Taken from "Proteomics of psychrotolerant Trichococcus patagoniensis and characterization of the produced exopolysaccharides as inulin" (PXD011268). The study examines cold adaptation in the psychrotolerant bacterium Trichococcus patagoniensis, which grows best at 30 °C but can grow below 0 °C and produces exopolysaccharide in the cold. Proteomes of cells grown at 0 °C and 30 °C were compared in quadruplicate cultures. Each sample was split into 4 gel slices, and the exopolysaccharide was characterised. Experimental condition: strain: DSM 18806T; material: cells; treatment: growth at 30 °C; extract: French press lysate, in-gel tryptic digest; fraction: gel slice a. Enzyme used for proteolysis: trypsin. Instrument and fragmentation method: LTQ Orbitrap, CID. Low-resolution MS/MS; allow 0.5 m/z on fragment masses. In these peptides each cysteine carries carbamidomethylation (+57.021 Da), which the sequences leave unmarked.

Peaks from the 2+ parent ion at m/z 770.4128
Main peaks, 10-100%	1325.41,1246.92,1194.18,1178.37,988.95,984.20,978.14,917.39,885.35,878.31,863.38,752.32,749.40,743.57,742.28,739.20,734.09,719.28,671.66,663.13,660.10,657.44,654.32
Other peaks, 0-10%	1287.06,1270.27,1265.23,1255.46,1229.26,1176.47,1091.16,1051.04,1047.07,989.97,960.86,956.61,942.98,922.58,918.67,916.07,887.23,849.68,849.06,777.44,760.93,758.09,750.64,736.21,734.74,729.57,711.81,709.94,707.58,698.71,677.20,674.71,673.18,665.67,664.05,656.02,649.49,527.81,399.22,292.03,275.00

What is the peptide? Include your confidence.
TIFSLDM[Oxidation]GSLIAGAK - secure, 99%

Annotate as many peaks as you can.
275.00: y3
654.32: y13-H2O++
663.13: y13++
677.20: b6
863.38: y9
978.14: y10
1176.47: b11-H2O
1178.37: y12
1194.18: b11
1265.23: b12
1325.41: y13

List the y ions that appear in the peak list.
y3, y9, y10, y12 and y13.

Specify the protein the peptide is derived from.
Chaperone protein ClpB (clpB, A0A2T5IAE4), residues 238 to 252.

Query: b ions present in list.
b6, b11 and b12.

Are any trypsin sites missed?
No missed sites.